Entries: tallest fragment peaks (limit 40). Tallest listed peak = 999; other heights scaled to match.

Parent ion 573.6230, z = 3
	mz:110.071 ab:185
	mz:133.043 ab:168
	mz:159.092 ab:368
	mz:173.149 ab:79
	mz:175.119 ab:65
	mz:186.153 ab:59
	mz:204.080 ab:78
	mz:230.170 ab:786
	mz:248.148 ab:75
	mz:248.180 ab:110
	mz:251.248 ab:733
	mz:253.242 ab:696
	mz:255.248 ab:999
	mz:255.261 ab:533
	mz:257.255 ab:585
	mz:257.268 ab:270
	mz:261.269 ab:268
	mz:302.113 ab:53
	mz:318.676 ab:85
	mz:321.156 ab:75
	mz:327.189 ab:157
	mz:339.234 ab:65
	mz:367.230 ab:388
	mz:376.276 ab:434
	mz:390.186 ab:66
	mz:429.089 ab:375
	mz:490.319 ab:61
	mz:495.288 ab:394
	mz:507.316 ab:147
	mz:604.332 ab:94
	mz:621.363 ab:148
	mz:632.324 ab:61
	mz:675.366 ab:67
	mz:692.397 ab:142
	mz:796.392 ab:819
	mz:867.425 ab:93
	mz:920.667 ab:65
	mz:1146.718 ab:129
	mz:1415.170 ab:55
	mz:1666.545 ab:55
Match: [+229.1629]-HQWDAC[+57.0215]ANMK[+229.1629]
Confidence in the match: 99%
Error: +2.2 ppm | Explained intensity: 44% | From protein: Lysophospholipid acyltransferase 5 (A0A3Q2DJU2) | Organism: Cyprinodon variegatus | Precursor neutral mass: 1717.847 Da | Stretches of unproven order: W3-D4
Explained peaks: [(110.071, "immonium H"), (133.043, "immonium C(cam)"), (159.092, "immonium W"), (230.170, "tag ion"), (248.148, "b2++"), (339.234, "a1"), (367.230, "b1"), (376.276, "y1"), (390.186, "b4-NH3++"), (495.288, "b2"), (507.316, "y2"), (604.332, "y3-NH3"), (621.363, "y3"), (675.366, "y4-NH3"), (692.397, "y4"), (796.392, "b4"), (867.425, "b5")]

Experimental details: organism=Cyprinodon variegatus. The sample: run type: fraction series; material: liver; sex: male; TMT mix: 5 ethinyl estradiol 100 ng/L pools and 5 solvent control (DMSO) pools; time: 7 days exposure. Protein cleavage by trypsin. Tandem mass spectra were obtained on LTQ Orbitrap Elite.